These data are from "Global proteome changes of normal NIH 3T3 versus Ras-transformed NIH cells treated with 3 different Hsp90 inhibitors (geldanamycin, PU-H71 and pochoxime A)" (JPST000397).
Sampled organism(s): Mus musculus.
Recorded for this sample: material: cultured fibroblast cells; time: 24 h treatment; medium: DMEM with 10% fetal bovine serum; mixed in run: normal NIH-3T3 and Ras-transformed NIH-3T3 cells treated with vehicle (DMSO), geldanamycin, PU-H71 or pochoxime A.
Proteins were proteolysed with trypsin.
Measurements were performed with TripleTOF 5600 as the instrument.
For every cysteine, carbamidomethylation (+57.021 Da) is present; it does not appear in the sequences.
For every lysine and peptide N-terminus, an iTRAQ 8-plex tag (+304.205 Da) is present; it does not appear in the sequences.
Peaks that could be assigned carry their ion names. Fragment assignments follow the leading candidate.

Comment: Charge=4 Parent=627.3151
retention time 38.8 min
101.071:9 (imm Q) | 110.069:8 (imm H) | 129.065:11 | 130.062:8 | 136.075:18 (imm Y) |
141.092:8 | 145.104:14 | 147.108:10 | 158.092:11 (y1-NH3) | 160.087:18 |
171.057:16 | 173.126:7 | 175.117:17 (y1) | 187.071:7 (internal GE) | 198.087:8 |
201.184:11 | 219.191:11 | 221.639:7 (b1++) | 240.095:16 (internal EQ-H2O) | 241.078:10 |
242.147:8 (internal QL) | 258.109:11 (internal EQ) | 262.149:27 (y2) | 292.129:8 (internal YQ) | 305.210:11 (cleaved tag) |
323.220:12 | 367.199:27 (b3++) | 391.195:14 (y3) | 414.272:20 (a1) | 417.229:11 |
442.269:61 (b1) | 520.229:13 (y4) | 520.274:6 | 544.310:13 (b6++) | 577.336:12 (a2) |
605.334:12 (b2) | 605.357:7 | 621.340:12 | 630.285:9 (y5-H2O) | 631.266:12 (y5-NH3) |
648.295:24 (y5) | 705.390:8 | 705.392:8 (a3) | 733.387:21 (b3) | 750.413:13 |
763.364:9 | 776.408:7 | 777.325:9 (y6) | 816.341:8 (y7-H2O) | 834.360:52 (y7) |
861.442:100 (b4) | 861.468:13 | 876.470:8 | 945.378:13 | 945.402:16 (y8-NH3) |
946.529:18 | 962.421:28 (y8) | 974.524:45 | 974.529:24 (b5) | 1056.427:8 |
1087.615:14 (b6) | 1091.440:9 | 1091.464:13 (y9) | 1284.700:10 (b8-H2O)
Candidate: HYQQLLQSLEQGEQEESR
Match probability: 0.99
Formula: C99[13C]7H168N31[15N]O38; Monoisotopic mass: 2505.2402 Da; Measured neutral mass: 2505.231 Da; Residues whose order the peaks leave open: Q7-L9